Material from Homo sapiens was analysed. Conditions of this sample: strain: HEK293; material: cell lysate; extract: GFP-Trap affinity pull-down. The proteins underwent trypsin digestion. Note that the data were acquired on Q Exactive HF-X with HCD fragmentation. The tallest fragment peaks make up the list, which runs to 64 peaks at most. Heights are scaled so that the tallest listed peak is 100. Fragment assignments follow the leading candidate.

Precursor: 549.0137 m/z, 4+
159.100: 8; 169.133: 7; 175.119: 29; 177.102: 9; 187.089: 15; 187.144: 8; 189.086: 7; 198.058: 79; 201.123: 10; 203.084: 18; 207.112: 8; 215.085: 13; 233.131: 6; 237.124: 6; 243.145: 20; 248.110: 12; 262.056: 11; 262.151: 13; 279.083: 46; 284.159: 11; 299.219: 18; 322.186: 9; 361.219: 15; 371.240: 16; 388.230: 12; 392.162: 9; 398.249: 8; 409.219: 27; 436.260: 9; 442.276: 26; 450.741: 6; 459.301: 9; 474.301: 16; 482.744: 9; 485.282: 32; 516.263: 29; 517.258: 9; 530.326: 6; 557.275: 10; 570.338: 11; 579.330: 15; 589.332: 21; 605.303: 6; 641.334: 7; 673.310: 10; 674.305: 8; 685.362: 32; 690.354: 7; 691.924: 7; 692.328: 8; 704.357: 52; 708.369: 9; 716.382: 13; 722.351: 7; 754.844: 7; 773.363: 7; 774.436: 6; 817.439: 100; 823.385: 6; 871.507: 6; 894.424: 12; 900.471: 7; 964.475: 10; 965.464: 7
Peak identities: 175.119 y(1), 722.351 y(6), 964.475 y(8), 482.744 y(8)++, 754.844 y(13)++, 189.086 b(2), 409.219 y(7)-H2O++, 450.741 y(8)-CH4SO++
Top hit: TSSPAIQNSVEDELEM(ox)ATVR
Estimated confidence: 90%
Not ruled out: none
Formula: C89H149N25O37S
Calculated mass: 2192.0267 Da
Precursor mass error: -0.5 ppm
Cleavages seen: 5 of 19
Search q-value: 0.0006
Protein: Kv channel-interacting protein 4 (KCNIP4, Q6PIL6)
Protein's organism: Homo sapiens
Measured neutral mass: 2192.026 Da
Likely also present: M(ox)MLDDIVSR (2+), giving 262.151 y(2), 279.083 b(2), 361.219 y(3), 474.301 y(4), 589.332 y(5), 704.357 y(6), 817.439 y(7)